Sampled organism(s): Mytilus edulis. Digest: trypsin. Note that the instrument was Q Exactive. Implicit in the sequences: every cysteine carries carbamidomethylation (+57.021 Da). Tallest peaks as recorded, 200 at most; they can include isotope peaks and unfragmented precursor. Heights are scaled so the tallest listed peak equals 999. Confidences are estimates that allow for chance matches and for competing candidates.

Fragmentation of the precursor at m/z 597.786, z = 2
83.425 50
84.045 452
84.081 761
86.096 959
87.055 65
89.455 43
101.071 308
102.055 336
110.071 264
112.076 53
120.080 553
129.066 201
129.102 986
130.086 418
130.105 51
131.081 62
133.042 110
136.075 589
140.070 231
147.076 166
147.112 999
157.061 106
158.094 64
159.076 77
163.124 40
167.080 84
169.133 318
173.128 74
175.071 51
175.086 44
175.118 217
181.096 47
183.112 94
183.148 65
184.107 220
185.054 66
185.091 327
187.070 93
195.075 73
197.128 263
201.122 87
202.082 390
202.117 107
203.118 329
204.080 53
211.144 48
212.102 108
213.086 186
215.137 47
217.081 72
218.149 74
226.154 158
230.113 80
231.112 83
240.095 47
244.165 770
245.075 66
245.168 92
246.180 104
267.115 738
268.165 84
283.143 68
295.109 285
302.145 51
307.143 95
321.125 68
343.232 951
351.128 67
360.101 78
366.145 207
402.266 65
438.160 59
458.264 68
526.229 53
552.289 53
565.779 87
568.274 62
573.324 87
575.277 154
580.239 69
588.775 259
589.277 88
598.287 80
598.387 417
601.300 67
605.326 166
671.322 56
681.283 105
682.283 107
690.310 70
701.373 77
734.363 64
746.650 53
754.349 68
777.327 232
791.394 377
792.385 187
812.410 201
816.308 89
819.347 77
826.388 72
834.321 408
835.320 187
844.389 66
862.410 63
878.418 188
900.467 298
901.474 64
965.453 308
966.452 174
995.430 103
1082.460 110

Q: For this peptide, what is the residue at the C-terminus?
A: It is lysine (K).

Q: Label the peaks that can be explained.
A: 147.112 is y1, 246.180 is y2, 343.232 is y3, 458.264 is y4, 605.326 is y5, 734.363 is y6, 791.394 is y7, 878.418 is y8, 965.453 is y9, 230.113 is b2, 129.102 is y1-H2O, 130.086 is y1-NH3, 212.102 is b2-H2O, 213.086 is b2-NH3, 834.321 is b8-H2O, 101.071 is a1, 202.117 is a2, 588.775 is parent-H2O++, 84.045 is imm(E-H2O), 84.081 is imm(K-NH3), 102.055 is imm(E), 120.080 is imm(F), 130.105 is y1-H2O 13C, 589.277 is parent-H2O++ 13C, 835.320 is b8-H2O 13C, 966.452 is y9 13C

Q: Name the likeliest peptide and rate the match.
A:
* QTSSGEFDPVK	99%

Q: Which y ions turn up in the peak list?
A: y1, y2, y3, y4, y5, y6, y7, y8 and y9.

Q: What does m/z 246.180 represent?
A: Peak at m/z 246.180, assigned y2: the last 2 residues (VK), charge 1+.

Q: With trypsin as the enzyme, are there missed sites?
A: Zero.

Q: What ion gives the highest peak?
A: That's y1 at m/z 147.112, in other words the last residue (K), charge 1+.